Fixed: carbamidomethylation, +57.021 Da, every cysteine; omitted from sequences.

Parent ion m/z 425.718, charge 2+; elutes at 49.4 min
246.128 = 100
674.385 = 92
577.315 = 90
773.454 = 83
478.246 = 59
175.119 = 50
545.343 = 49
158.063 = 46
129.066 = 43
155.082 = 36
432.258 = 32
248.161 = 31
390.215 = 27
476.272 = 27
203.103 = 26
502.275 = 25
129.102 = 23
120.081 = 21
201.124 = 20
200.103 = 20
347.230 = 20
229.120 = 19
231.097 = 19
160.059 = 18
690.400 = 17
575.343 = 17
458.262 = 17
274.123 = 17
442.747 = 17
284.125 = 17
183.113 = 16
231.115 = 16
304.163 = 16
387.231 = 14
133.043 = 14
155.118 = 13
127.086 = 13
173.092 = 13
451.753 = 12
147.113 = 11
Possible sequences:
1. CLVTAMR, 98%
Mods: only the fixed ones
Formula: C34H63N11O10S2
Intensity explained: 30%
Backbone bonds with an ion: 4 of 6
Taxon: Mycobacterium tuberculosis
Observed mass: 849.421 Da
Order not fixed by the main ion series: T4-M6
Peak assignments: 133.04 [a1+]; 175.12 [y1+]; 231.12 [y4-NH3++]; 246.13 [a2+]; 274.12 [b2+]; 478.25 [y4+]; 577.32 [y5+]; 690.40 [y6+]
Further peaks fit a co-eluting peptide: AGAATEVELKER, 3+, precursor 425.23. Ions: 129.07 [b2+]; 200.10 [b3+]; 304.16 [y2+]; 432.26 [y3+]; 545.34 [y4+]; 674.39 [y5+]; 773.45 [y6+]

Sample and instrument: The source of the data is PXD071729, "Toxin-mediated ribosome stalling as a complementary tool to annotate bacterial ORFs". The sample was taken from Mycobacterium tuberculosis H37Rv. Peptides were generated by digestion with trypsin. Spectra were acquired on Orbitrap Eclipse.